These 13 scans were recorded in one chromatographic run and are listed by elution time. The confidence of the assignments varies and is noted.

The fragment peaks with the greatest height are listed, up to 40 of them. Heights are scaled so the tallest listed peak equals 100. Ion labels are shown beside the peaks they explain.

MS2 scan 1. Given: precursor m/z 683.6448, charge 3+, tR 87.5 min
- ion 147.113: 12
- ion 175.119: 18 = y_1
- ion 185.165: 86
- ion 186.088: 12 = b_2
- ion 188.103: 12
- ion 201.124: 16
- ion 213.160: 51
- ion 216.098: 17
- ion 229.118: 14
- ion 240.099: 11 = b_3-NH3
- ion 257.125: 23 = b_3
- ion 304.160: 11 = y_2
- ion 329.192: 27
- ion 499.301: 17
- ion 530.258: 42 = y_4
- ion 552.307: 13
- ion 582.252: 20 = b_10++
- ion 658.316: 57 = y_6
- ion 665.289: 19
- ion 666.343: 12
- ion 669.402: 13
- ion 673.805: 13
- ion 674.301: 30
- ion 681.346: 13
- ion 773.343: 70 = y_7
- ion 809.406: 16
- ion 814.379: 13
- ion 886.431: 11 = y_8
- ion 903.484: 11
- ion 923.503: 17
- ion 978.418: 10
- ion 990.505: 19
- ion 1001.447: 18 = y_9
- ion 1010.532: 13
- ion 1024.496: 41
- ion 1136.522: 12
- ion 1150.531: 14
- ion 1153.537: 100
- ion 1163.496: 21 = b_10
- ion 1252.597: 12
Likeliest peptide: GQAEK(+57.02)QDYADIDGAPEER
Conf.: low, 50%
Lower-ranked matches: GQAEKQD(+57.02)YADIDGAPEER, very low, 10%; GQAE(+57.02)KQDYADIDGAPEER, very low, 10%

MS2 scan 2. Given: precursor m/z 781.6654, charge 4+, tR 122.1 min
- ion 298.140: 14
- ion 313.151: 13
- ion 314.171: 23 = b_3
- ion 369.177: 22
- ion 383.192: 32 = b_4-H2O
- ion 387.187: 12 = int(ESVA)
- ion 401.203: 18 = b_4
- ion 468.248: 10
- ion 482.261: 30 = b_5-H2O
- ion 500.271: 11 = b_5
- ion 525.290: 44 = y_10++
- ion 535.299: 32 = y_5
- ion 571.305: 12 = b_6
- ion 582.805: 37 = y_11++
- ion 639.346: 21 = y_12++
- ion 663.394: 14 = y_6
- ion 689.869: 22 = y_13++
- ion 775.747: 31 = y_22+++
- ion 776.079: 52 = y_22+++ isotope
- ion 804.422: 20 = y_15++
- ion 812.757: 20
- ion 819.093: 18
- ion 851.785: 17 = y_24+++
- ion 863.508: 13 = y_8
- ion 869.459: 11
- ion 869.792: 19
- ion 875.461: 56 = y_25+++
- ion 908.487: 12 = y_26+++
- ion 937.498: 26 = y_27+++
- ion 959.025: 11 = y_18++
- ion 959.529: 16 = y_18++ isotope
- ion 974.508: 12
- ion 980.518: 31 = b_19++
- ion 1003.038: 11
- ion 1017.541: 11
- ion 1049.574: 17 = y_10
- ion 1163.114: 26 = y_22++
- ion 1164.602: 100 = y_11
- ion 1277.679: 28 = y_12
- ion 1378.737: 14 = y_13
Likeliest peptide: AIESVAVEPSHSPVITQTIN(+0.98)GETVKPGPHK
Conf.: fairly high, 90%

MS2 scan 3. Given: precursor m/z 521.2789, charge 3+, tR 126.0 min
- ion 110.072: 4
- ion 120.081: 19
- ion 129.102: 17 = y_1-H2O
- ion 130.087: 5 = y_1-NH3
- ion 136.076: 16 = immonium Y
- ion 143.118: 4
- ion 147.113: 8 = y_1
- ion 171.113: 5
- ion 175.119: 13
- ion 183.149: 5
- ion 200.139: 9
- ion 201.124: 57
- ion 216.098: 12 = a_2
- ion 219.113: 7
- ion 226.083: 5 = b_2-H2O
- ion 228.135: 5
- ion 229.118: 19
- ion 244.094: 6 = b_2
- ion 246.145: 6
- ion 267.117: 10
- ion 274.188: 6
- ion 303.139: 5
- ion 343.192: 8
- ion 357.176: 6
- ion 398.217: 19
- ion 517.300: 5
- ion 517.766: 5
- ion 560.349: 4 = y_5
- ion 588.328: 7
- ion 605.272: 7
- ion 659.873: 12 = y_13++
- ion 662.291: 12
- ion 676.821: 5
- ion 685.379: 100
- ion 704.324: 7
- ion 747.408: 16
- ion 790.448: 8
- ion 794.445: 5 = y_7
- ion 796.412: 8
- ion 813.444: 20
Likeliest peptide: NEPTAAALAYGLDKK
Conf.: medium, 75%

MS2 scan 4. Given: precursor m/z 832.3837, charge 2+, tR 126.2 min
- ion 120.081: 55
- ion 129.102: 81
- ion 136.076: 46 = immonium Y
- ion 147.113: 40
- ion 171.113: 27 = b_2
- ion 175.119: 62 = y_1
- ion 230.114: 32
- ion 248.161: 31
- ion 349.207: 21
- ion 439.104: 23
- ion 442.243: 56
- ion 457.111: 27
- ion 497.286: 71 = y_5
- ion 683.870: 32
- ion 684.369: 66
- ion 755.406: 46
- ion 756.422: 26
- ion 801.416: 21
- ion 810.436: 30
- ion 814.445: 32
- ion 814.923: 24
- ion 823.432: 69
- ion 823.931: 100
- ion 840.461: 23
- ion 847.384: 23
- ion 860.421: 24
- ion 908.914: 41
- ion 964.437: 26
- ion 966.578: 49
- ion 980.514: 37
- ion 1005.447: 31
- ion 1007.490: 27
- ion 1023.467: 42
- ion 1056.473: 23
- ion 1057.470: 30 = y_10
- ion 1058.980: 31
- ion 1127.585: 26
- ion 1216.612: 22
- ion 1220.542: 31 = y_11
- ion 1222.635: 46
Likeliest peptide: VALC(+57.02)YGQMN(+0.98)EPPGAR
Conf.: low, 60%
Lower-ranked matches: VALC(+57.02)YGQ(+0.98)MNEPPGAR, very low, 20%

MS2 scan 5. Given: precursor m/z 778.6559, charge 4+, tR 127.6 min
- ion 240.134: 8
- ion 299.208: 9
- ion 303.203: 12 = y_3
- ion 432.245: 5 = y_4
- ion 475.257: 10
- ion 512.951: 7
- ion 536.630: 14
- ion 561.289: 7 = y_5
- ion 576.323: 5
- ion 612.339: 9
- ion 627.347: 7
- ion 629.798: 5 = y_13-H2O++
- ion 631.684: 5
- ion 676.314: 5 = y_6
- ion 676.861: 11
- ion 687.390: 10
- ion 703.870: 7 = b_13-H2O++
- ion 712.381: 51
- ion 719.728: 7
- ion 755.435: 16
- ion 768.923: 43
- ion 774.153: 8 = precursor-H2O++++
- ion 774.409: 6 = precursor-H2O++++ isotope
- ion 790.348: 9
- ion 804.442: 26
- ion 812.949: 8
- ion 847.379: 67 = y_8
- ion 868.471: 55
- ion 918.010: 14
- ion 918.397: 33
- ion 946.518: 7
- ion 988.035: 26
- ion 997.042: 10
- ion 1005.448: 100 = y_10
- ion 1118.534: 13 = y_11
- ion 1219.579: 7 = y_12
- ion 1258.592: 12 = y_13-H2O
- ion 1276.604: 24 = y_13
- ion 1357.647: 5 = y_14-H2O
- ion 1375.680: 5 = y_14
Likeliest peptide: IK(+58.01)EQAKPIADSNAIAQVGTISAGNDEEVGK
Conf.: very low, 15%
Lower-ranked matches: IKEQAK(+58.01)PIADSNAIAQVGTISAGNDEEVGK, very low, 15%

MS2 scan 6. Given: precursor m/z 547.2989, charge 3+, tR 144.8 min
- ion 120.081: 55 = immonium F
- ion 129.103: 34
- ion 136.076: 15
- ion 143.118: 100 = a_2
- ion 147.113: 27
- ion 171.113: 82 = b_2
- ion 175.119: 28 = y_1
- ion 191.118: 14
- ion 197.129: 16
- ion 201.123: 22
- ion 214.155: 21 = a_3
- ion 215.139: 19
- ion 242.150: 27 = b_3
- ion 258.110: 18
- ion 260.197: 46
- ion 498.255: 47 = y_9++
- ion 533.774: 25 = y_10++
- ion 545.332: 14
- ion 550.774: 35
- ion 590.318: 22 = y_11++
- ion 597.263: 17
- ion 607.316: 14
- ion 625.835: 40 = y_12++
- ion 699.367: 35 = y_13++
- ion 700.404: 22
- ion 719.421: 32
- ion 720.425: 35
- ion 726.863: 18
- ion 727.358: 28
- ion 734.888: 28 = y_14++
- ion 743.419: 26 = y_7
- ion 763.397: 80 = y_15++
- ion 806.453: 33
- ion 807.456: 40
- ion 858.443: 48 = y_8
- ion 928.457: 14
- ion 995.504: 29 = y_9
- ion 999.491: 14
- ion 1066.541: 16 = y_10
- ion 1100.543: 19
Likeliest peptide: LGAFALAHN(+0.98)GNLVNAR selected as M+1
Conf.: low, 40%

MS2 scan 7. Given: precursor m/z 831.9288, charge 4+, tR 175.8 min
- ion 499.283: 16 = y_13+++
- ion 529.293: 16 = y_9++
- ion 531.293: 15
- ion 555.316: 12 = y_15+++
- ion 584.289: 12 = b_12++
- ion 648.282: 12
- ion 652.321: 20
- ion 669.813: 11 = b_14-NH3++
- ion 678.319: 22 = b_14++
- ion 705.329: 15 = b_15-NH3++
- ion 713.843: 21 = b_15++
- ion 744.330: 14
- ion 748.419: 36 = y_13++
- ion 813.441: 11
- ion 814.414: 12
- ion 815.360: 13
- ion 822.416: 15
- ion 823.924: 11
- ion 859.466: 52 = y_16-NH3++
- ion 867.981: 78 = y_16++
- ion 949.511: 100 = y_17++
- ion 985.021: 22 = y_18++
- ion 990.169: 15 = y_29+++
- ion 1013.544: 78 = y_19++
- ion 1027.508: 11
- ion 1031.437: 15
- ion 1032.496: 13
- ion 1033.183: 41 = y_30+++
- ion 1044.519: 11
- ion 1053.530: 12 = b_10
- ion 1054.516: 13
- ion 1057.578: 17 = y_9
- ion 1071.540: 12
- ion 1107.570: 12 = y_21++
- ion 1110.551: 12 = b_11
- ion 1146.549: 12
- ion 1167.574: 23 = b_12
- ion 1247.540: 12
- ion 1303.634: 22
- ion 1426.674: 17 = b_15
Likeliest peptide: LLEGDRGPNTGGMGAYAPAPLLDAEGLEQVRR selected as M+1
Conf.: fairly high, 90%

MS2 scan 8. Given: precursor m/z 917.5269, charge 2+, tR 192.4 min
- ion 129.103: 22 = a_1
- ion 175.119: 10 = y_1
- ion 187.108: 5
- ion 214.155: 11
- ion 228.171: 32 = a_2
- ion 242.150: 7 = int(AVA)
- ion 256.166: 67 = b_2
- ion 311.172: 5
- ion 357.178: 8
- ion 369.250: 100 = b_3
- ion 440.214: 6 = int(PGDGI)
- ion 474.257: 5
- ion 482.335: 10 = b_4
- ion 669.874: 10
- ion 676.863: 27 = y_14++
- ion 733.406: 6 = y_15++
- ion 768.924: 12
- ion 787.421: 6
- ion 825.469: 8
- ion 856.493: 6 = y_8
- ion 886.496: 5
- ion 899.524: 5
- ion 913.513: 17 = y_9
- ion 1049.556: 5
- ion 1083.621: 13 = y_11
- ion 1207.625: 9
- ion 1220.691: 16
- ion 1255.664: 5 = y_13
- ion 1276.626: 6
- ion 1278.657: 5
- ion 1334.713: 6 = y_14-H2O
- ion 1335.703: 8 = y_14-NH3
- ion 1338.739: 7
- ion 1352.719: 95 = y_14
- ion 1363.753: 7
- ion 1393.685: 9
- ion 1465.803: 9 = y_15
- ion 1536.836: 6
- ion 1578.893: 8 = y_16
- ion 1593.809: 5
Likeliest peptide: (+57.02)-VVLLPGDGIGPEITAVAR
Conf.: very low, 35%

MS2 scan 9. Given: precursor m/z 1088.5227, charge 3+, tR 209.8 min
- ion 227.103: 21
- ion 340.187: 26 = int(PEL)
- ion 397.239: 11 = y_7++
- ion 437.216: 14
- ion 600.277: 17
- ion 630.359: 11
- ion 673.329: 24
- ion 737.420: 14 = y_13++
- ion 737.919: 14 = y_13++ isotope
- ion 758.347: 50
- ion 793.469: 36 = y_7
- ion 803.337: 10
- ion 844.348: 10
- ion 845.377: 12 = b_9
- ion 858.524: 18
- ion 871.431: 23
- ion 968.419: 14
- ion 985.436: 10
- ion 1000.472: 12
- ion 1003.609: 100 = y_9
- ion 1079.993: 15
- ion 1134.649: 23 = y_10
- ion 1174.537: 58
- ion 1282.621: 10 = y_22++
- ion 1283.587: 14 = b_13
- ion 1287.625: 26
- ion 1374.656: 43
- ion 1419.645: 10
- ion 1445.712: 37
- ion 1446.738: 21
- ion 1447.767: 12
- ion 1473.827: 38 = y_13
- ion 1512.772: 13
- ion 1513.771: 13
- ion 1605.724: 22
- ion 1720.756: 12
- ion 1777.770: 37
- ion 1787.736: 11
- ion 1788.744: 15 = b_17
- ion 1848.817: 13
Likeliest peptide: VGAGDQGIM(+15.99)FGYAC(+57.02)N(+0.98)ETPELMPLPISLAHR selected as M+2
Conf.: low, 55%

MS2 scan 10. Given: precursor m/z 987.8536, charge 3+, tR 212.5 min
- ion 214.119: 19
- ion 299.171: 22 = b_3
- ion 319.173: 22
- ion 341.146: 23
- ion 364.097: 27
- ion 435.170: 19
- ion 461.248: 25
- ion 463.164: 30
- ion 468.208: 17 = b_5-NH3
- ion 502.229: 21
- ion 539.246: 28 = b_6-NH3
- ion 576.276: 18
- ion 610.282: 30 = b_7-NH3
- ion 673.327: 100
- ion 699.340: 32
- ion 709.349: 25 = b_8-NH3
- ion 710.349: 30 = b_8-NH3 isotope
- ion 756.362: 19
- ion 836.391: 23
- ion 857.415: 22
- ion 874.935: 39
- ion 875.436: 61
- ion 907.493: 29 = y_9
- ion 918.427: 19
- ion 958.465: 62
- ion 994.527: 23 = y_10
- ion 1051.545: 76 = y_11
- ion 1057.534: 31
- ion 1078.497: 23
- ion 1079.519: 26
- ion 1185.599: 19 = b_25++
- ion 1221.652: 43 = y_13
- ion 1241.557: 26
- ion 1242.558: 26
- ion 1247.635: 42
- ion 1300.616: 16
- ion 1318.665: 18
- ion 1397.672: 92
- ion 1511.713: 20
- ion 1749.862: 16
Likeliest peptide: QAVADAAVEQIKDGMVLGLGSGSTAALM(+15.99)IK selected as M+1
Conf.: low, 55%
Lower-ranked matches: QAVADAAVEQ(+0.98)IKDGMVLGLGSGSTAALM(+15.99)IK, very low, 5%

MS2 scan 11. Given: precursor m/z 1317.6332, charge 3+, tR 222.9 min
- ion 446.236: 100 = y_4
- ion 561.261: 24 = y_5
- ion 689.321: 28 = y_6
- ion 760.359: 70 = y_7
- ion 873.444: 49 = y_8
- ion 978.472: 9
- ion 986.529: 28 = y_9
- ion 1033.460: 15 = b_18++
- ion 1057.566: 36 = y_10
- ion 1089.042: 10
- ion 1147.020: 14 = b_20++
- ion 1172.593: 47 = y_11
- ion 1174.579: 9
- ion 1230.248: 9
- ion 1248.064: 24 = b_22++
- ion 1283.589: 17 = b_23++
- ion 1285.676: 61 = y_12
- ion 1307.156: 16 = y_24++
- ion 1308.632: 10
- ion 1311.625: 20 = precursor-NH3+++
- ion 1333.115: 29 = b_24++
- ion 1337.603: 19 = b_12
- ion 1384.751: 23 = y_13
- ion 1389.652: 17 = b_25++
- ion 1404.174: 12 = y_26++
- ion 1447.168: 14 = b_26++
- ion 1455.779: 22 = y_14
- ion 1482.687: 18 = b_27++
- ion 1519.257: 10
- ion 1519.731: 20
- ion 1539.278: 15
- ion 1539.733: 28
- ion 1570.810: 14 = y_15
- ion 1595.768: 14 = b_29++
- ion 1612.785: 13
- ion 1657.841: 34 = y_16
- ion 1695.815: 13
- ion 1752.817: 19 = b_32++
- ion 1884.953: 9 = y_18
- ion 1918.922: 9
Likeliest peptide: YVFTSESVTEGHPDKIC(+57.02)DQVSDAVLDALLAQDPSSR selected as M+1
Conf.: fairly high, 90%

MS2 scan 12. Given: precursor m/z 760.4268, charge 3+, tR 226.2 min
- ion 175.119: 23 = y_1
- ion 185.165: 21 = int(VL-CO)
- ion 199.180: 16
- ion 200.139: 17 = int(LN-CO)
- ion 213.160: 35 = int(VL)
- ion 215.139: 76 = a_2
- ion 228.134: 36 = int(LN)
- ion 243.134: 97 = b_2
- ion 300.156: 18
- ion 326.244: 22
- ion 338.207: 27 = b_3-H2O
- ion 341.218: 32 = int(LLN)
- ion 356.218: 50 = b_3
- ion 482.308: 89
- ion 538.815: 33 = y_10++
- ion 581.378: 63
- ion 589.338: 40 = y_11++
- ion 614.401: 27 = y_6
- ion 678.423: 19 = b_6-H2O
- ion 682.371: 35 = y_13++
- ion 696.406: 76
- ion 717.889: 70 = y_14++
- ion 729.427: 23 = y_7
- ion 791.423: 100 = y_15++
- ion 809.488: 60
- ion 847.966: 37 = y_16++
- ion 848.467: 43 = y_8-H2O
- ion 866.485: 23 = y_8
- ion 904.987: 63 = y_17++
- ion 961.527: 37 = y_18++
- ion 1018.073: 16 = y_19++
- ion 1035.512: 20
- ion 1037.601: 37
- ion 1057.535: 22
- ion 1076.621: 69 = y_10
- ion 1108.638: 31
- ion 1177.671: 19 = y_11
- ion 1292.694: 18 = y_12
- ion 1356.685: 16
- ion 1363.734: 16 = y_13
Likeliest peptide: ELLLNLFAADTPLHDGAVLVR selected as M+2
Conf.: high, 99%

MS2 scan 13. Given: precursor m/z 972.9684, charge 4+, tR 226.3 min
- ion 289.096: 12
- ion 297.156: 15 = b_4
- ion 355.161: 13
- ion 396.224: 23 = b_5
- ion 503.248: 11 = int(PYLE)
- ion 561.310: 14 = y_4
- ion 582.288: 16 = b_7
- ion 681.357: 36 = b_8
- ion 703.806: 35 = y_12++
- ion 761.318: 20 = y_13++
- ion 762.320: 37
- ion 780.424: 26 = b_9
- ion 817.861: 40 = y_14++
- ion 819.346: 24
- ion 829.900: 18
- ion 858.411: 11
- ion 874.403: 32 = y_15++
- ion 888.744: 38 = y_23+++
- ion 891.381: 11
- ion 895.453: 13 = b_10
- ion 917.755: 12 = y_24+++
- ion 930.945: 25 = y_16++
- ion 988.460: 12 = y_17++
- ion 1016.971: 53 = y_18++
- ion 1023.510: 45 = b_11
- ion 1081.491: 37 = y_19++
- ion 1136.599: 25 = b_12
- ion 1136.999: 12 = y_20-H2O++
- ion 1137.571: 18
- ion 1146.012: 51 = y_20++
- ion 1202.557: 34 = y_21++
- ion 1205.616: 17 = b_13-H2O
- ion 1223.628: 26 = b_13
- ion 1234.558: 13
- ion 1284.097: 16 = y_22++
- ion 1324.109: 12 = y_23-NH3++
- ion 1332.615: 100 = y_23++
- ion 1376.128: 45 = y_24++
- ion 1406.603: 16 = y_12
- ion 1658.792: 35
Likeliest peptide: AGPAVDAVVDQISPYLEEGDLLIDGGNSDYHDTERR selected as M+2
Conf.: high, 99%

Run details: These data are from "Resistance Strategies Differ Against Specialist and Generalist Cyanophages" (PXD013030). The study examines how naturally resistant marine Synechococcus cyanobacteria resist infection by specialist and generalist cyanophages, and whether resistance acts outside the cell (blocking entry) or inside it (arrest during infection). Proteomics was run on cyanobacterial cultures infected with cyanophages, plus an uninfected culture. The enzyme used for digestion was trypsin. Fragment spectra were generated by HCD and measured on Q Exactive.